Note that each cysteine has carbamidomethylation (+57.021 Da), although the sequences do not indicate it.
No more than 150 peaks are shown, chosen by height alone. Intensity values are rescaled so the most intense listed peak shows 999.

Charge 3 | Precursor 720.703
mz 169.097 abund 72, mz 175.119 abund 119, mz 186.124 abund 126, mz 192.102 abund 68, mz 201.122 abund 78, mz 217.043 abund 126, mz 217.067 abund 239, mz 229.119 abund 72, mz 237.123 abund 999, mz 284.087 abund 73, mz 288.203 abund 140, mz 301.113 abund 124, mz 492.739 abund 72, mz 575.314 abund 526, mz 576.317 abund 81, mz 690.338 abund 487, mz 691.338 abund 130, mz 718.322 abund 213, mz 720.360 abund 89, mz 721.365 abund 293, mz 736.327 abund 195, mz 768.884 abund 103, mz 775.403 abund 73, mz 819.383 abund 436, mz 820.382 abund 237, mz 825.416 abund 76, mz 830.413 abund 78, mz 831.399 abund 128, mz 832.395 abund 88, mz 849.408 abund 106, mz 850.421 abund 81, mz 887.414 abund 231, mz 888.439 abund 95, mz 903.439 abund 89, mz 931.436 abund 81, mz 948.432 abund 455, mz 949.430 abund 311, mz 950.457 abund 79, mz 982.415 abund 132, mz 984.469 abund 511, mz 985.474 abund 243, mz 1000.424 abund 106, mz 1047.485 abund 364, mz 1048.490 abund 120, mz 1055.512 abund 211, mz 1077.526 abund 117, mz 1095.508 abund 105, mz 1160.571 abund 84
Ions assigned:
- 984.469: y9
- 985.474: y9 isotope
- 887.414: y8
- 1055.512: y10
- 830.413: y7
- 201.122: y2-NH3
- 492.739: y9^2+
- 192.102: b4-NH3^2+
Match: VDGKDLSKYVAPGYTYNAAK - 0.60
Apparently also in the isolation window: TYPVDHDATIVEEDGTEIR (3+), giving y1 175.119, y2 288.203, y6 690.338, b9 1000.424, y9 1047.485, y10 1160.571

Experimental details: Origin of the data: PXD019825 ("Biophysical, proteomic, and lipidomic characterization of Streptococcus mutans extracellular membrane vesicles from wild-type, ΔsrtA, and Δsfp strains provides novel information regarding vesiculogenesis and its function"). Organism(s): Streptococcus mutans serotype C. The sample: material: cytoplasmic membrane; medium: Terleckyj defined medium; genotype: srtA deletion. enzyme=trypsin. Acquired on Q Exactive HF.